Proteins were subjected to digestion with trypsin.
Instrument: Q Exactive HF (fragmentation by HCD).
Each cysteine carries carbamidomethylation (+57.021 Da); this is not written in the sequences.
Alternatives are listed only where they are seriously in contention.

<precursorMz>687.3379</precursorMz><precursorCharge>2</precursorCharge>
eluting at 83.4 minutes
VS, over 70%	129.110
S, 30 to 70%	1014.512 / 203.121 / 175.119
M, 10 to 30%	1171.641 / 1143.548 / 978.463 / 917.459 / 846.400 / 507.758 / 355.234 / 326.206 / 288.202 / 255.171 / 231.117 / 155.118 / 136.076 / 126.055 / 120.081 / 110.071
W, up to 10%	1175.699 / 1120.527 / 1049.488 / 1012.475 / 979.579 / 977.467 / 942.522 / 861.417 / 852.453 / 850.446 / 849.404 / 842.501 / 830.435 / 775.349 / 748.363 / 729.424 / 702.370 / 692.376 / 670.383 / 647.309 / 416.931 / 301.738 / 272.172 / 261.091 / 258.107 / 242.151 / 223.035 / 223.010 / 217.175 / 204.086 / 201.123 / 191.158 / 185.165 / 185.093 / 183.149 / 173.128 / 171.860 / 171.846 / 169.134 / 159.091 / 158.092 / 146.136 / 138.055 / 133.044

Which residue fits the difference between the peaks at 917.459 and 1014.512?
Between the peaks lies a gap of 97.053, matching proline (P), for which the residue mass is 97.053.

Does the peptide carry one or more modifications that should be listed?
No.

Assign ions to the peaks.
175.119 [y1 +R] | 288.202 [y2 +L] | 702.370 [y5 +NNW] | 830.435 [y6 +Q] | 917.459 [y7 +S] | 1014.512 [y8 +P] | 507.758 [y8(2+)] | 1143.548 [y9 +E] | 231.117 [b2 +VM] | 158.092 [y1-NH3] | 203.121 [a2] | 159.091 [immonium W]

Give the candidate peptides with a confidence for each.
VMEPSQNNWLR
How sure: 99%

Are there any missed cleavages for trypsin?
None were missed.

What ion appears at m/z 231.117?
m/z 231.117 = b2; the first 2 residues (VM), charge 1+.